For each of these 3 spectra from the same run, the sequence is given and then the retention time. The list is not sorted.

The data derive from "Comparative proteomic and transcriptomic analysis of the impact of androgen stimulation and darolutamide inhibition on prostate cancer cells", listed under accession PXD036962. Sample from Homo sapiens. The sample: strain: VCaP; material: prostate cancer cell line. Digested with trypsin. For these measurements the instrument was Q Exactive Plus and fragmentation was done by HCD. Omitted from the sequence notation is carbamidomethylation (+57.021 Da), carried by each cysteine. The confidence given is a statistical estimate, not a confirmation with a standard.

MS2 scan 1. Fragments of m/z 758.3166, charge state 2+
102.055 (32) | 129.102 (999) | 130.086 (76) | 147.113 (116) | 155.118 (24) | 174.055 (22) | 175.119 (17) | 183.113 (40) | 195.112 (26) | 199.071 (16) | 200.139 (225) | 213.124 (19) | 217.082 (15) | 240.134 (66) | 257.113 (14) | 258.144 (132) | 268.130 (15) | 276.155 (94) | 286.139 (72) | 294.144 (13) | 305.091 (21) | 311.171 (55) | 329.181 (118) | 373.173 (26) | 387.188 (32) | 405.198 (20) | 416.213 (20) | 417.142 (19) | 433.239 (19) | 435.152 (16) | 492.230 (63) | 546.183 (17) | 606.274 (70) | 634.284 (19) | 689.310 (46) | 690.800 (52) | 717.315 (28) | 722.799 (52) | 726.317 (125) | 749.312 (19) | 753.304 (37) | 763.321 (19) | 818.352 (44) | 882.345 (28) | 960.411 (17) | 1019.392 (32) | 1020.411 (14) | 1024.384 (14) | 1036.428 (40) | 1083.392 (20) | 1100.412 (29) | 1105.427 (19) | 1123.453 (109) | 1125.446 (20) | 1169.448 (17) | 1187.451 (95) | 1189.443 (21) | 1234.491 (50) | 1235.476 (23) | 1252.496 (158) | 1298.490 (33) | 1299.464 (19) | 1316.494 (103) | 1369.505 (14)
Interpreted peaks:
mz,ion
147.11,y1 +K
276.16,y2 +E
405.20,y3 +E
492.23,y4 +S
606.27,y5 +N
753.30,y6 +M(ox)
882.35,y7 +E
1100.41,y8 +W(diox)
1187.45,y9 +S
1316.49,y10 +E
722.80,y11(2+) +K
200.14,b2 +AK
329.18,b3 +E
416.21,b4 +S
634.28,b5 +W(diox)
763.32,b6 +E
1369.51,b11
129.10,y1-18
130.09,y1-17
258.14,y2-18
387.19,y3-18
689.31,y6-64
818.35,y7-64
1083.39,y8-17
1123.45,y9-64
1169.45,y9-18
1252.50,y10-64
1298.49,y10-18
1299.46,y10-17
690.80,y11-64(2+)
183.11,b2-17
311.17,b3-18
726.32,prec-64(2+)
749.31,prec-18(2+)
199.07,internal ES-18
217.08,internal ES
417.14,internal ESW(diox)-18
435.15,internal ESW(diox)
102.06,immonium E
Proposed peptide: AKESW(diox)EM(ox)NSEEK
ID confidence: probable
Recorded at 20.8 min

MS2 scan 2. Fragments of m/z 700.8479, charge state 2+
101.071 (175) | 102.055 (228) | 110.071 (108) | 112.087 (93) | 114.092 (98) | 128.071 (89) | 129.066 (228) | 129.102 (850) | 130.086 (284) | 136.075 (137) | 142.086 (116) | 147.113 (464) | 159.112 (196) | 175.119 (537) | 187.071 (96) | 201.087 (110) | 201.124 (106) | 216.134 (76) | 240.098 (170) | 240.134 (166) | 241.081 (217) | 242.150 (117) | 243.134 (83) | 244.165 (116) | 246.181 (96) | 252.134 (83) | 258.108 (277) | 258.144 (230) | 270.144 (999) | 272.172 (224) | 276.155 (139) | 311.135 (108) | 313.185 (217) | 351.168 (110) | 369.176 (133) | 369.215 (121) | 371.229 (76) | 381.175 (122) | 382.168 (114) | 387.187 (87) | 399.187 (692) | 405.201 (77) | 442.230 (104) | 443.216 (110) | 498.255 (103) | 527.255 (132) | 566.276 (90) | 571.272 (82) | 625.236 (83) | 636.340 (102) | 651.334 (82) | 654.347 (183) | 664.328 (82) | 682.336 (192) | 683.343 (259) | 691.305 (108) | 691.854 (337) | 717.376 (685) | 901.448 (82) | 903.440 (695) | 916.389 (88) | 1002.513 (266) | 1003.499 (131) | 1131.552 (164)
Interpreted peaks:
mz,ion
147.11,y1 +K
276.16,y2 +E
405.20,y3 +E
717.38,y6 +PSK
903.44,y8 +GE
1002.51,y9 +V
1131.55,y10 +E
566.28,y10(2+)
142.09,b1 +(fo)-I
270.14,b2 +Q
399.19,b3 +E
498.26,b4 +V
129.10,y1-18
130.09,y1-17
258.14,y2-18
387.19,y3-18
443.22,y8-18(2+)
252.13,b2-18
381.18,b3-18
114.09,a1
242.15,a2
187.07,internal GE
216.13,internal SK
240.10,internal QE-18
258.11,internal QE
313.19,internal PSK
442.23,internal EPSK
571.27,internal PSKEE
101.07,immonium Q
102.06,immonium E
Proposed peptide: (fo)-IQEVGEPSKEEK
ID confidence: probable
Recorded at 38.1 min

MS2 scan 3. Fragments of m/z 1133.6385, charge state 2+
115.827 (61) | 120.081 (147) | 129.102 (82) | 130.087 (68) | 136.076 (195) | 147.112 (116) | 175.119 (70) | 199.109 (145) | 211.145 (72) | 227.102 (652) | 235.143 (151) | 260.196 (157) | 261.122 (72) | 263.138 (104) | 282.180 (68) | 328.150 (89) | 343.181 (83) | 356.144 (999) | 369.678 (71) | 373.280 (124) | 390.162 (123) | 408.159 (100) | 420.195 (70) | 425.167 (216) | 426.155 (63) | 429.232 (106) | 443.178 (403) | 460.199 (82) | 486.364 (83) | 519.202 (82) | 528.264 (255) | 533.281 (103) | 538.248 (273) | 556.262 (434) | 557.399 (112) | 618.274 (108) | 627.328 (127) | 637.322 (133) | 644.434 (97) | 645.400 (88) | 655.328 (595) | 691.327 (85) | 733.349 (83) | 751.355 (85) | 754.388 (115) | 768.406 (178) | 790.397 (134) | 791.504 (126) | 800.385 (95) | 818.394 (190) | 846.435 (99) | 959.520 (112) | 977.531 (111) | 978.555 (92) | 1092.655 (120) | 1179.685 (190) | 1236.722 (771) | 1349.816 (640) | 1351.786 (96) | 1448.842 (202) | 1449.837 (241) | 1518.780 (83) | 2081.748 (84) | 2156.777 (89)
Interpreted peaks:
mz,ion
147.11,y1 +K
260.20,y2 +I
373.28,y3 +L
486.36,y4 +L
557.40,y5 +A
644.43,y6 +S
791.50,y7 +F
1092.66,y10 +STL
1179.69,y11 +S
1236.72,y12 +G
1349.82,y13 +I
263.14,b2 +VY
618.27,b5 +PEE
818.39,b7 +SL
129.10,y1-18
130.09,y1-17
800.39,b7-18
235.14,a2
790.40,a7
356.14,internal PEE
390.16,internal YPE
429.23,internal ESLV
443.18,internal PEES
556.26,internal PEESL
655.33,internal PEESLV
120.08,immonium F
136.08,immonium Y
Proposed peptide: VYPEESLVIGSSTLFSALLIK
ID confidence: secure
Recorded at 115.2 min